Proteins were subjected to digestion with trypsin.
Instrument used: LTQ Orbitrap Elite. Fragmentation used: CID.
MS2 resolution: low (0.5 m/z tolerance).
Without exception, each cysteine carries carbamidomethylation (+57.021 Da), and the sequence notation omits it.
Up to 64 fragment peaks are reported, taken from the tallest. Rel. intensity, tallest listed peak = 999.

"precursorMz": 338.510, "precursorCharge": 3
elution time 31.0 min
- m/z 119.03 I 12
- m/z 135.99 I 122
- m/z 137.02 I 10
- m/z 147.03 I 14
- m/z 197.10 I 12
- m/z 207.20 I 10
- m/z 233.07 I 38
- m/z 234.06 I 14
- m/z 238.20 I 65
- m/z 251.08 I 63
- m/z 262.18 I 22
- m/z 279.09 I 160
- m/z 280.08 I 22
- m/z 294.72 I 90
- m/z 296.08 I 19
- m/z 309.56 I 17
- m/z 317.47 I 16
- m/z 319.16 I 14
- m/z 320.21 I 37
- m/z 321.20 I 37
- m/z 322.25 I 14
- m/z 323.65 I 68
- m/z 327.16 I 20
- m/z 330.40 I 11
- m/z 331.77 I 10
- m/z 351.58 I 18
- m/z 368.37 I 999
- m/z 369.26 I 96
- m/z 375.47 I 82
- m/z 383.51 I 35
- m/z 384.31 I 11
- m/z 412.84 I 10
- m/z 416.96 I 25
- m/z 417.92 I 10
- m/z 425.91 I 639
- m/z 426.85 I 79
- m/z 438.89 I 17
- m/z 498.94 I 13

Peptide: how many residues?
Residue count: 8.

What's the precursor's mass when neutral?
1012.508 Da, from (m/z − 1.00728) × 3.

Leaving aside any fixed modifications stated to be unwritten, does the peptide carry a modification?
The answer is no.

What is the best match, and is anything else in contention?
{"YDFIGSRR": "95%"}

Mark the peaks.
368.37 [y6^2] | 425.91 [y7^2] | 279.09 [b2] | 135.99 [imm. Y] | 294.72 [y5^2] | 238.20 [y4^2] | 251.08 [a2]